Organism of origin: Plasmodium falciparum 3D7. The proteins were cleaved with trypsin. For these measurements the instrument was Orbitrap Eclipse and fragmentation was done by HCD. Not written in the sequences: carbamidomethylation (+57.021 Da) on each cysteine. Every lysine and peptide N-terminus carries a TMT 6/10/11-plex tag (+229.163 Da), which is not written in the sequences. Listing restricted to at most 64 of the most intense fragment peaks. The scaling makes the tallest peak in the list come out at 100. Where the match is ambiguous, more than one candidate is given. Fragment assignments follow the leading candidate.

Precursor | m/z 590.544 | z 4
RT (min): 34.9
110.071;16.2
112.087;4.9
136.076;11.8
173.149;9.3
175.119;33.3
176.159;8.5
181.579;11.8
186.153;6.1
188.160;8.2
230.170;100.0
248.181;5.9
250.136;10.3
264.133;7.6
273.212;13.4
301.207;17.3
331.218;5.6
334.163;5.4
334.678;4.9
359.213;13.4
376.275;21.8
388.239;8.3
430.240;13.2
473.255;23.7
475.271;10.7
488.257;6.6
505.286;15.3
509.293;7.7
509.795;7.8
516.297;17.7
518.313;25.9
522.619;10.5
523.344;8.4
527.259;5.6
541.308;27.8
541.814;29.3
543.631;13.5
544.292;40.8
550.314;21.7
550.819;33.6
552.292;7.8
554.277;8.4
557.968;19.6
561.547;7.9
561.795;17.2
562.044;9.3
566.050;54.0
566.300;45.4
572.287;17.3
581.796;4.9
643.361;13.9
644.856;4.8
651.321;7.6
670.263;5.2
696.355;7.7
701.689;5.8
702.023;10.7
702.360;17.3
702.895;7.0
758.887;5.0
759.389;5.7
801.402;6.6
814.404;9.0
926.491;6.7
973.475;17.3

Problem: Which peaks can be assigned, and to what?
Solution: 175.119 = y1, 331.218 = y2, 505.286 = y4, 334.678 = y5++, 359.213 = b1, 473.255 = b2, 544.292 = b3, 643.361 = b4, 973.475 = b7, 488.257 = y4-NH3, 651.321 = y5-NH3, 644.856 = y9-H3PO4++, 759.389 = y11-H3PO4++, 516.297 = a3, 566.050 = p-H3PO4++++, 110.071 = imm H, 112.087 = imm R-NH3, 136.076 = imm Y, 230.170 = cleaved tag, 566.300 = p-H3PO4++++ M+1

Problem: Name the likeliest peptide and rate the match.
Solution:
1. ENAVTNDKGS(ph)HYSSRR | 99%

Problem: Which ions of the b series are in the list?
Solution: b1, b2, b3, b4 and b7.